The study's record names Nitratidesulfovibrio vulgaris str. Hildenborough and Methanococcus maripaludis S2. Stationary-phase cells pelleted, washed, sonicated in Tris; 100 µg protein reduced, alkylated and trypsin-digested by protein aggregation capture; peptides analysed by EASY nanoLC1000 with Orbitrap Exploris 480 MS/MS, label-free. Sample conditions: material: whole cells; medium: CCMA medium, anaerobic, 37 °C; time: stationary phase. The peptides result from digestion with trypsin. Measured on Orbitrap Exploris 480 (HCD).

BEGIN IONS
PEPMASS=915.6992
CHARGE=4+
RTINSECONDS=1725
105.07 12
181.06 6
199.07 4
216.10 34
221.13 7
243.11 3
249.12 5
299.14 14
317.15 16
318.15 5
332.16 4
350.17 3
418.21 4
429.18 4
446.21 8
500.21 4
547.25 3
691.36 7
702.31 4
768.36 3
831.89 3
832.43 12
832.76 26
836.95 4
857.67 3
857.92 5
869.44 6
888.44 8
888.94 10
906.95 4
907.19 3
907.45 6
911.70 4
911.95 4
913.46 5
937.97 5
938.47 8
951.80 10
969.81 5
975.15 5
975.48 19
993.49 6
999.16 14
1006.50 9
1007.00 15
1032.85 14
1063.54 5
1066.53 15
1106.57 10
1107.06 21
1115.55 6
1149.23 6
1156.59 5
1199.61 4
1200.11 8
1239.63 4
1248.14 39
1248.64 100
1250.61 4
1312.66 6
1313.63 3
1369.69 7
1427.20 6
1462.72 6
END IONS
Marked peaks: y6 691.36, y15++ 831.89, y16++ 888.44, y17++ 937.97, y18++ 1006.50, y20++ 1106.57, y22++ 1199.61, y23++ 1248.14, y23+++ 832.43, y27+++ 975.15, b2 216.10, b3 317.15, b20++ 1063.54, y23-NH3++ 1239.63, b2-NH3 199.07, b3-H2O 299.14, b4-H2O 446.21, b5-H2O 547.25, internal-TFT-H2O 332.16, internal-TFT 350.17, internal-ADNQ 429.18, y23+++ isotope 832.76, y16++ isotope 888.94, y17++ isotope 938.47, y18++ isotope 1007.00, y22++ isotope 1200.11, y23++ isotope 1248.64
Peptide: SQTFTTAADNQPSVSIHVLQGERPMASDNMTLGR (good)
PTMs: none
Elemental formula: C152H247N47O54S2
Monoisotopic mass: 3658.7468 Da
Precursor error: +5.7 ppm
Backbone bonds with an ion: 12 of 33
Species: Nitratidesulfovibrio vulgaris
Measured neutral mass: 3658.768 Da
Residues the ladder does not order: S1-Q2, F4-A7, A8-Q11, S13-V14, S15-I16, G21-D28, N29-R34